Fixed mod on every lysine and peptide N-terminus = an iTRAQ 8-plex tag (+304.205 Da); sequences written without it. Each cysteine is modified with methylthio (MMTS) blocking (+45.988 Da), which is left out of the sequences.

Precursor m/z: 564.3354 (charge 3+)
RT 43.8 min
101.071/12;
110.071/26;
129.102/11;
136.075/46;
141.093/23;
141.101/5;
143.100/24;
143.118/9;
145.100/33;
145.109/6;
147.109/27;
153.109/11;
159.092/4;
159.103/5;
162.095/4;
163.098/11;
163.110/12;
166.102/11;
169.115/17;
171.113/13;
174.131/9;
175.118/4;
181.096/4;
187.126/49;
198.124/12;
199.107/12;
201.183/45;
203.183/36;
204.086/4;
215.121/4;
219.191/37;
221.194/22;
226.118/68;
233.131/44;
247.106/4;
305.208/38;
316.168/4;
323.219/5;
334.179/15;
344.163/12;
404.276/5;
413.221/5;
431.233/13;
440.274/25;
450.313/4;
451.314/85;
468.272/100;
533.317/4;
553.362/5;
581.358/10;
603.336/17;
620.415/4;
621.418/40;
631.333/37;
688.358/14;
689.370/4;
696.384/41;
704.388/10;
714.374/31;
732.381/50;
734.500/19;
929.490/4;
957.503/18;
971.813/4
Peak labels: {"y1": 451.31, "y3": 621.42, "y4": 734.50, "b1": 468.27, "b2": 631.33, "b3": 732.38, "b3-H2O": 714.37, "a1": 440.27, "a2": 603.34, "a3": 704.39, "Q immonium": 101.07, "Y immonium": 136.08, "tag ion": 305.21}
Leading candidate: YYTPQLGIK
Posterior probability: 99%
Calculated mass: 1689.9915 Da
Precursor error: -4.2 ppm
Measured neutral mass: 1689.984 Da

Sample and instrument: Organism(s): Trichinella pseudospiralis. Proteins were proteolysed with trypsin. What were the spectra measured on? Q Exactive.